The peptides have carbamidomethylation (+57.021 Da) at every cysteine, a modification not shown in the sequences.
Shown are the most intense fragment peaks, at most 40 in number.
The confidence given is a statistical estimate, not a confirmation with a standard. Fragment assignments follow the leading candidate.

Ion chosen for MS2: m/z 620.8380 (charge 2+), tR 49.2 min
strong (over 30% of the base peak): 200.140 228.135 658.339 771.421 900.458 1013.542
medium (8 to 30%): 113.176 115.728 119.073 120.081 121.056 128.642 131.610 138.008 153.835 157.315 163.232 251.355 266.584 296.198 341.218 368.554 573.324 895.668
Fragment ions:
- y6, 771.421
- y7 +E, 900.458
- y8 +L, 1013.542
- b2 +NL, 228.135
- b3 +L, 341.218
- a2, 200.140
Putative IDs:
* NLLELYNHPK 0.90
Elemental formula: C57H89N15O16; Calculated mass: 1239.6612 Da; Precursor mass error: +0.2 ppm; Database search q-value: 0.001; Source protein: Transcription elongation factor SPT6, putative (PBANKA_1036000, A0A509ALD3); Residues: 2278-2287; Organism: Plasmodium berghei; Measured neutral mass: 1239.661 Da; Order not fixed by the main ion series: N1-L2, L5-K10

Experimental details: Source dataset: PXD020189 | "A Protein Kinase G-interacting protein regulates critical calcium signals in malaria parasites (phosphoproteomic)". The sample is from Plasmodium berghei ANKA. The study examines how the cGMP-dependent protein kinase PKG controls calcium signals in malaria parasites through its partner protein ICM1. Phosphoproteomic analysis in Plasmodium berghei gametocytes maps a densely phosphorylated ICM1 region whose phosphorylation depends on PKG activity. Sample conditions: strain: ANKA. The enzyme used for digestion was trypsin. For these measurements the instrument was Orbitrap Fusion Lumos.